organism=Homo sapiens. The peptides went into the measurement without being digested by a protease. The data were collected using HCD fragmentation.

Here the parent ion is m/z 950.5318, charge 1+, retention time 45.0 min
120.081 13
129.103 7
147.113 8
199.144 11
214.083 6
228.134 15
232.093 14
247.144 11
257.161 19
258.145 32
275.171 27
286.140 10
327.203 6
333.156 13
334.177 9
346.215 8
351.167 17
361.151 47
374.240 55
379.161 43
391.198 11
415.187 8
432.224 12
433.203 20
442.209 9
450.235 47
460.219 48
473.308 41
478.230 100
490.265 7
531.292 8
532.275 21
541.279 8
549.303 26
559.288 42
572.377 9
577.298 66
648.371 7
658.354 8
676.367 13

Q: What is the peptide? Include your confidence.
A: SGSFVVVQK [0.99]

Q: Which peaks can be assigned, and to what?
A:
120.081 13 imm F
129.103 7 y1-H2O+
147.113 8 y1+
199.144 11 VV internal
214.083 6 n/a
228.134 15 VQ internal
232.093 14 b3+
247.144 11 FV internal
257.161 19 y2-H2O+
258.145 32 n/a
275.171 27 y2+
286.140 10 n/a
327.203 6 VVQ internal
333.156 13 n/a
334.177 9 SFV internal
346.215 8 FVV internal
351.167 17 a4+
361.151 47 b4-H2O+
374.240 55 y3+
379.161 43 b4+
391.198 11 GSFV internal
415.187 8 n/a
432.224 12 n/a
433.203 20 n/a
442.209 9 n/a
450.235 47 a5+
460.219 48 b5-H2O+
473.308 41 y4+
478.230 100 b5+
490.265 7 n/a
531.292 8 n/a
532.275 21 n/a
541.279 8 n/a
549.303 26 a6+
559.288 42 b6-H2O+
572.377 9 y5+
577.298 66 b6+
648.371 7 a7+
658.354 8 b7-H2O+
676.367 13 b7+